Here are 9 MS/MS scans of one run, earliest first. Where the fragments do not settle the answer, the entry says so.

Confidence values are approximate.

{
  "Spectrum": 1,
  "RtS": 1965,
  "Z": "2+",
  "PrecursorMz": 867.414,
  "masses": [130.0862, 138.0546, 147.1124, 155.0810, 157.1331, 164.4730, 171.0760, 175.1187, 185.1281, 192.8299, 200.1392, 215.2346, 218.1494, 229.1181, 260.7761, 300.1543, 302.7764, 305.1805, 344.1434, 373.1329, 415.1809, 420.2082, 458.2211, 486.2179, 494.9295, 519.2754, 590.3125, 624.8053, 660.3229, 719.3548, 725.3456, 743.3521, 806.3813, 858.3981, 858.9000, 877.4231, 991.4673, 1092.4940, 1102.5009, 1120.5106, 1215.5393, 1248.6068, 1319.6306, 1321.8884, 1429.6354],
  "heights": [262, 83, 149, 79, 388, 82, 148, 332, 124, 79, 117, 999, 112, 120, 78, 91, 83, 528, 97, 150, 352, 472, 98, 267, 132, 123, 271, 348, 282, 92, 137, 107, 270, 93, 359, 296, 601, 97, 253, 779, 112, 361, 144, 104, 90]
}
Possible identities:
#1 ALDDAKQ[Deamidated]NASQ[Deamidated]AVDSAK, secure, 99%
Calculated mass: 1732.8115 Da
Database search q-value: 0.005
Precursor neutral mass: 1732.813 Da
Residues the ladder does not order: A1-L2
Interpreted peaks: y1-NH3 = 130.0862 | y1 = 147.1124 | a2 = 157.1331 | b2 = 185.1281 | y2-H2O = 200.1392 | y2 = 218.1494 | int LD = 229.1181 | b3 = 300.1543 | y3 = 305.1805 | int LDD = 344.1434 | b4 = 415.1809 | y4 = 420.2082 | a5 = 458.2211 | b5 = 486.2179 | y5 = 519.2754 | y6 = 590.3125 | y12++ = 624.8053 | y13++ = 660.3229 | y7 = 719.3548 | b7-H2O = 725.3456 | b7 = 743.3521 | y8 = 806.3813 | precursor-H2O++ = 858.3981 | precursor-NH3++ = 858.9000 | y9 = 877.4231 | y10 = 991.4673 | y11-H2O = 1102.5009 | y11 = 1120.5106 | b12 = 1215.5393 | y12 = 1248.6068 | y13 = 1319.6306 | b14 = 1429.6354

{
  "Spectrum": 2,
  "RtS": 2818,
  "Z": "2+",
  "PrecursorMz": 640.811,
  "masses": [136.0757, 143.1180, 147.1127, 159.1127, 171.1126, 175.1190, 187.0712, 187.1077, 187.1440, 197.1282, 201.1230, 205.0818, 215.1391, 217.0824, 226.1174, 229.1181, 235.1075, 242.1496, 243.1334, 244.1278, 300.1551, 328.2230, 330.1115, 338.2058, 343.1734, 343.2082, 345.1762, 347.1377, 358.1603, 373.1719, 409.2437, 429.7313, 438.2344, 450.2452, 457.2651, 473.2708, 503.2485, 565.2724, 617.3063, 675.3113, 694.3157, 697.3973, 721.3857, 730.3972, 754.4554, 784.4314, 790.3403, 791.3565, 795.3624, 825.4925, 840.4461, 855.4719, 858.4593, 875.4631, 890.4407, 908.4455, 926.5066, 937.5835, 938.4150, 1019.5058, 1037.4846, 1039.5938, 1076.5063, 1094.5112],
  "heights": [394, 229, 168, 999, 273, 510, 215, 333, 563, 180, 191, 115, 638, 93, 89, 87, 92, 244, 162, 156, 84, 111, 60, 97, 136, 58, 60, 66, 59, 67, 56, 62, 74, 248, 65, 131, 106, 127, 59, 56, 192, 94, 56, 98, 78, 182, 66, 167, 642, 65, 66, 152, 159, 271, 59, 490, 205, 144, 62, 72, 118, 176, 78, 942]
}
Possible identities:
#1 SVGELTEN[Deamidated]QFR, secure, 98%
Calculated mass: 1279.6044 Da
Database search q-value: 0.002
Precursor neutral mass: 1279.607 Da
Residues the ladder does not order: S1-V2, Q9-F10
Interpreted peaks: a2 = 159.1127 | y1 = 175.1190 | int GE = 187.0712 | b2 = 187.1077 | int LT-CO = 187.1440 | int LT-H2O = 197.1282 | int LT = 215.1391 | b3-H2O = 226.1174 | int EL = 243.1334 | b3 = 244.1278 | int GEL = 300.1551 | a4 = 345.1762 | b4 = 373.1719 | y3 = 450.2452 | y4 = 565.2724 | y5 = 694.3157 | y6 = 795.3624 | y7-H2O = 890.4407 | y7 = 908.4455 | y8 = 1037.4846 | y9-H2O = 1076.5063 | y9 = 1094.5112

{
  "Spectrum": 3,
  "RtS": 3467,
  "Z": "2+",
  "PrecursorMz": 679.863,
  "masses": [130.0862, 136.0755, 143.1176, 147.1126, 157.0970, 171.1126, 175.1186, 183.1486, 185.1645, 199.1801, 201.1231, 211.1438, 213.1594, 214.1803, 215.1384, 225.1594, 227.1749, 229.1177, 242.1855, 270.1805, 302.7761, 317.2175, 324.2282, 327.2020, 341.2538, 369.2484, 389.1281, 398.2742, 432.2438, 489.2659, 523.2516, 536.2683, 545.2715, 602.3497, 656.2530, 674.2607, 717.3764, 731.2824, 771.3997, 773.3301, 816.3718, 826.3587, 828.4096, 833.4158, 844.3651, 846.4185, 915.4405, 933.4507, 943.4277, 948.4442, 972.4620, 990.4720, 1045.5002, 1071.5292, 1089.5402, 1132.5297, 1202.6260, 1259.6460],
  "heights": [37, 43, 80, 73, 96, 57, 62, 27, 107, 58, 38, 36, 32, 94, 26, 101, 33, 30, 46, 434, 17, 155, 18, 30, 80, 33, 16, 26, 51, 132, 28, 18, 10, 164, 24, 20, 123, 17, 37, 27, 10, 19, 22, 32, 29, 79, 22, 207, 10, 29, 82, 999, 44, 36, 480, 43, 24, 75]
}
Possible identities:
#1 VGIVGSEDLGN[Deamidated]GLK, secure, 99%
Calculated mass: 1357.7089 Da
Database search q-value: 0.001
Precursor neutral mass: 1357.711 Da
Residues the ladder does not order: G12-L13
Interpreted peaks: y1-NH3 = 130.0862 | int GI-CO = 143.1176 | y1 = 147.1126 | b2 = 157.0970 | int GI = 171.1126 | int IV-CO = 185.1645 | int DL-CO = 201.1231 | int IV = 213.1594 | int DL = 229.1177 | a3 = 242.1855 | b3 = 270.1805 | y3 = 317.2175 | int GIVG = 327.2020 | a4 = 341.2538 | b4 = 369.2484 | int GSED = 389.1281 | y4 = 432.2438 | y5 = 489.2659 | y11-H2O++ = 536.2683 | y11++ = 545.2715 | y6 = 602.3497 | y7 = 717.3764 | y8-H2O = 828.4096 | y8 = 846.4185 | y9-H2O = 915.4405 | y9 = 933.4507 | y10-H2O = 972.4620 | y10 = 990.4720 | y11-H2O = 1071.5292 | y11 = 1089.5402 | y12 = 1202.6260 | y13 = 1259.6460

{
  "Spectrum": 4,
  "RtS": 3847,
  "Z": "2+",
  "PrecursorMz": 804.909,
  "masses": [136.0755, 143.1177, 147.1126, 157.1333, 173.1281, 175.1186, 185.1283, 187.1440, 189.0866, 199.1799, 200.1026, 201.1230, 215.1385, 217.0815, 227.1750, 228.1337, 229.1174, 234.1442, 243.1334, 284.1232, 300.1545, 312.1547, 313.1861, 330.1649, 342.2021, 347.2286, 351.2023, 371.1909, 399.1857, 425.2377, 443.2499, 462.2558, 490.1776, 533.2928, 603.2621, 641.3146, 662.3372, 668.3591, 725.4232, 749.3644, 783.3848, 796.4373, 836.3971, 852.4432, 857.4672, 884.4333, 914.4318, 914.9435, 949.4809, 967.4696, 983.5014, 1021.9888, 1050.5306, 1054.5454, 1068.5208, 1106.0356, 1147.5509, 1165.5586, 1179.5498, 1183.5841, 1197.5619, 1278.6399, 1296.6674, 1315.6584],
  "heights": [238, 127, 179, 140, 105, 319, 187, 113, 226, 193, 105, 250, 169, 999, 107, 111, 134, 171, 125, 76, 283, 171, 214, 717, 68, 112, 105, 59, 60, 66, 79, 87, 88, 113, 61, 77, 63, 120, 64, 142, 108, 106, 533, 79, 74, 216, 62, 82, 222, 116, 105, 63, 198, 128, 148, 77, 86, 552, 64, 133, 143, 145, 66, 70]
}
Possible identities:
#1 SELIDTISSEADISK isolated at M+1, secure, 99%
Calculated mass: 1606.7938 Da
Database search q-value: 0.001
Precursor neutral mass: 1607.803 Da (M+1 peak)
Residues the ladder does not order: S1-E2
Interpreted peaks: y1 = 147.1126 | int IS-CO = 173.1281 | int TI-CO = 187.1440 | a2 = 189.0866 | int LI-CO = 199.1799 | int IS = 201.1230 | int TI = 215.1385 | b2 = 217.0815 | int LI = 227.1750 | int ID = 229.1174 | y2 = 234.1442 | int EL = 243.1334 | int ADI = 300.1545 | b3-H2O = 312.1547 | b3 = 330.1649 | int LID = 342.2021 | y3 = 347.2286 | b4-H2O = 425.2377 | b4 = 443.2499 | y4 = 462.2558 | y5 = 533.2928 | b6-H2O = 641.3146 | y6 = 662.3372 | y7 = 749.3644 | y8 = 836.3971 | y9 = 949.4809 | y10 = 1050.5306 | y11-H2O = 1147.5509 | y11 = 1165.5586 | y12 = 1278.6399

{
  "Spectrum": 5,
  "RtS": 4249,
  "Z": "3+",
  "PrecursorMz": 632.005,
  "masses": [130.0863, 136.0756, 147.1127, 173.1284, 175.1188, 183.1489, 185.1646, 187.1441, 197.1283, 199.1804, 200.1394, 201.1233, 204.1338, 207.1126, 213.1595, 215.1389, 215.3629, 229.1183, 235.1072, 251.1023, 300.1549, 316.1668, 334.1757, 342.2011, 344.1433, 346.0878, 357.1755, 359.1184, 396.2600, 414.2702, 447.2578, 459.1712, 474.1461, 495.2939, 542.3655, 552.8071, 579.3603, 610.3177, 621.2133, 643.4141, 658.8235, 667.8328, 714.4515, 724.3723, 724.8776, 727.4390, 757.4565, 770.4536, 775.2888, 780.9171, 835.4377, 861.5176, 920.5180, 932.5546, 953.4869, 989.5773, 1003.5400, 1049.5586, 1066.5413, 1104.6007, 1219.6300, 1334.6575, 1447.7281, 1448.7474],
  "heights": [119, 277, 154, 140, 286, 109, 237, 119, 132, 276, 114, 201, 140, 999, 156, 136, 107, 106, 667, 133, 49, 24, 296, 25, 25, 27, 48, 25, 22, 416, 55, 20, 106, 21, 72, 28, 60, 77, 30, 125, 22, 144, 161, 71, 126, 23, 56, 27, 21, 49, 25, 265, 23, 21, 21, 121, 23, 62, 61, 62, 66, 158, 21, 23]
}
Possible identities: no reliable match
Precursor neutral mass: 1892.993 Da

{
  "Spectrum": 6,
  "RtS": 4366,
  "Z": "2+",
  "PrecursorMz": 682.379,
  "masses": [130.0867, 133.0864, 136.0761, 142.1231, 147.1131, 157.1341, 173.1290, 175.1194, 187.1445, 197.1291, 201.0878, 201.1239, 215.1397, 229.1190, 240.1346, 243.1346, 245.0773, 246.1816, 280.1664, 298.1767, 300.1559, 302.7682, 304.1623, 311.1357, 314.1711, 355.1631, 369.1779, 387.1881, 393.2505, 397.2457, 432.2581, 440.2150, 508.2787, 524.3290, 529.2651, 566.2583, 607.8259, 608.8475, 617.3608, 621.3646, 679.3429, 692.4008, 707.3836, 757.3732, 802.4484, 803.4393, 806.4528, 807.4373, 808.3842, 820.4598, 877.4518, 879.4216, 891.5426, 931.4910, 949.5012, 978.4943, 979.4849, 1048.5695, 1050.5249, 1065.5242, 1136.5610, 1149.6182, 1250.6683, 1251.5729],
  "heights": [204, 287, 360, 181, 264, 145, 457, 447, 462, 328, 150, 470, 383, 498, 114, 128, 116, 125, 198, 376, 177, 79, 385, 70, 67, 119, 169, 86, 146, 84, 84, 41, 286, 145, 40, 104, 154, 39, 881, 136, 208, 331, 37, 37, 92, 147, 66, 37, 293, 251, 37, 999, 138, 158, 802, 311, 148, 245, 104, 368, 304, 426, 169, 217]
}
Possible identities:
#1 ITTVQ[Deamidated]QAIDFVK, secure, 99%
Calculated mass: 1362.7395 Da
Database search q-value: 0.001
Precursor neutral mass: 1362.743 Da
Residues the ladder does not order: none
Interpreted peaks: y1-NH3 = 130.0867 | y1 = 147.1131 | a2 = 187.1445 | b2-H2O = 197.1291 | b2 = 215.1397 | y2 = 246.1816 | b3-H2O = 298.1767 | int AID = 300.1559 | y3 = 393.2505 | b4-H2O = 397.2457 | y4 = 508.2787 | y5 = 621.3646 | y6 = 692.4008 | y7-H2O = 802.4484 | y7-NH3 = 803.4393 | y7 = 820.4598 | y8-H2O = 931.4910 | y8 = 949.5012 | y9 = 1048.5695 | y10 = 1149.6182 | y11 = 1250.6683

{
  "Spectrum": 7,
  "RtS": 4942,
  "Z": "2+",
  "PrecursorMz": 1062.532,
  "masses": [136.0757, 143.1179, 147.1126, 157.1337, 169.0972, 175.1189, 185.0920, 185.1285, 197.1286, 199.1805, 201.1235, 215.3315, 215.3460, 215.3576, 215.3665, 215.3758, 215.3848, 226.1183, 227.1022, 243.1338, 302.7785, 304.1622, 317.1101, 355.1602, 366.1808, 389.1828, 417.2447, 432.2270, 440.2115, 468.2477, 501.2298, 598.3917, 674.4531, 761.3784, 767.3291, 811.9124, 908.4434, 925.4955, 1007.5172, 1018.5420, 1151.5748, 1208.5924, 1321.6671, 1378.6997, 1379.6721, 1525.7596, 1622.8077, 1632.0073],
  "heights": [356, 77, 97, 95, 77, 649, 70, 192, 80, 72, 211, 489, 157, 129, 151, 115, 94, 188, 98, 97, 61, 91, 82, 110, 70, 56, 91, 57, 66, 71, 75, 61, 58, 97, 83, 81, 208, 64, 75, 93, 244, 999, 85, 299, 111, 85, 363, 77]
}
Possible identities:
#1 LANDSPFGLGGSVFTQDIER isolated at M+1, secure, 99%
Calculated mass: 2122.0331 Da
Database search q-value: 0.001
Precursor neutral mass: 2123.049 Da (M+1 peak)
Residues the ladder does not order: L1-A2, N3-S5, G11-S12, T15-D17
Interpreted peaks: a2 = 157.1337 | y1 = 175.1189 | int SP = 185.0920 | b2 = 185.1285 | int IE = 243.1338 | y2 = 304.1622 | int NDS = 317.1101 | int SPFG = 389.1828 | y3 = 417.2447 | b5 = 501.2298 | y6 = 761.3784 | y15++ = 811.9124 | y7 = 908.4434 | y8 = 1007.5172 | y10 = 1151.5748 | y11 = 1208.5924 | y12 = 1321.6671 | y13 = 1378.6997 | y14 = 1525.7596 | y15 = 1622.8077

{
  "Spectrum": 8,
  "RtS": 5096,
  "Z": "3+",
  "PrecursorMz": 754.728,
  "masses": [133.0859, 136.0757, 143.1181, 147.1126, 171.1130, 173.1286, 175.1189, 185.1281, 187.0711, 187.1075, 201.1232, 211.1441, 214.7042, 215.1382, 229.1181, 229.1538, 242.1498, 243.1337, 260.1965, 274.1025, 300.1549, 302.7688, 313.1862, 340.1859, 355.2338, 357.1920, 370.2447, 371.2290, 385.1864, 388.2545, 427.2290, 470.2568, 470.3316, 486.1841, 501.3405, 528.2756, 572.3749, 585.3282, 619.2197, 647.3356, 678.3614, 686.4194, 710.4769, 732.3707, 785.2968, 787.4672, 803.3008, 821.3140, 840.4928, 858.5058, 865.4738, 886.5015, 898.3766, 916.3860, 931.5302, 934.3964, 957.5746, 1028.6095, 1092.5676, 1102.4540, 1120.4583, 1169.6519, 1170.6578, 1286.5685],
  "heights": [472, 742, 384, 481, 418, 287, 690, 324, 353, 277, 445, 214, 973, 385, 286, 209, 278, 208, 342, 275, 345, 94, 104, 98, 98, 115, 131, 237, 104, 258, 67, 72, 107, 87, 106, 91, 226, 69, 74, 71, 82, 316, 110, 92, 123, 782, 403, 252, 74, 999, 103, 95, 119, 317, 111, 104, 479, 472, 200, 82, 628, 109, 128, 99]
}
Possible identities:
#1 SGETEDTTIADIAVATNALQIK isolated at M+1, secure, 99%
Calculated mass: 2260.1434 Da
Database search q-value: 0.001
Precursor neutral mass: 2261.162 Da (M+1 peak)
Residues the ladder does not order: S1-E3, T4-D6, A10-D11
Interpreted peaks: int AV-CO = 143.1181 | y1 = 147.1126 | int AV = 171.1130 | int IA = 185.1281 | int GE = 187.0711 | int DI-CO = 201.1232 | int TI = 215.1382 | int DI = 229.1181 | int LQ = 242.1498 | y2 = 260.1965 | b3 = 274.1025 | int IAD = 300.1549 | int ALQ = 313.1862 | int LQI = 355.2338 | y3-H2O = 370.2447 | y3-NH3 = 371.2290 | y3 = 388.2545 | int NALQ = 427.2290 | b5-H2O = 486.1841 | y4 = 501.3405 | y5 = 572.3749 | b6 = 619.2197 | y6 = 686.4194 | y7 = 787.4672 | b8-H2O = 803.3008 | b8 = 821.3140 | y8-H2O = 840.4928 | y8 = 858.5058 | b9-H2O = 916.3860 | b9 = 934.3964 | y9 = 957.5746 | y10 = 1028.6095 | b11-H2O = 1102.4540 | b11 = 1120.4583 | b13-H2O = 1286.5685

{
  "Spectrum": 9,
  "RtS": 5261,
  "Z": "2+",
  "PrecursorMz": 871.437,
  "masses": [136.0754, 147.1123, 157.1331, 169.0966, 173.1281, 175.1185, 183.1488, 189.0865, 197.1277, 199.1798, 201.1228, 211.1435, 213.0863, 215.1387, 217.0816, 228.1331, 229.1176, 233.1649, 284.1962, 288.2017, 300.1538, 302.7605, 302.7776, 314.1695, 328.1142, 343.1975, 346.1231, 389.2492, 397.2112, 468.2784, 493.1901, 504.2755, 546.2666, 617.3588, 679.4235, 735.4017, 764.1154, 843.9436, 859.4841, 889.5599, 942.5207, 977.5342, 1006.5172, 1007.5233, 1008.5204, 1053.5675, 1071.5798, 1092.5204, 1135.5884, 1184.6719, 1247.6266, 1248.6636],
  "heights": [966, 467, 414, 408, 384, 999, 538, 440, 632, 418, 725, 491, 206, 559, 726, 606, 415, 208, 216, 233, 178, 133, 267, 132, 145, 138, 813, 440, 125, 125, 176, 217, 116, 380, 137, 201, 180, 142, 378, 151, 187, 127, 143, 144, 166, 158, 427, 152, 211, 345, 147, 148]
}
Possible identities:
#1 SEEFLQM[Oxidation]EILDTLR isolated at M+2, secure, 98%
Calculated mass: 1738.8448 Da
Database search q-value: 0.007
Precursor neutral mass: 1740.859 Da (M+2 peak)
Residues the ladder does not order: S1-E2, L5-Q6, E8-I9
Interpreted peaks: y1 = 175.1185 | a2 = 189.0865 | b2 = 217.0816 | y2 = 288.2017 | b3-H2O = 328.1142 | b3 = 346.1231 | y3 = 389.2492 | b4 = 493.1901 | y4 = 504.2755 | y5 = 617.3588 | y7 = 859.4841 | y8-CH4SO = 942.5207 | y8 = 1006.5172 | y8 M+1 = 1007.5233 | y8 M+2 = 1008.5204

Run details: Cleaved with trypsin. The peptides were measured on Q Exactive.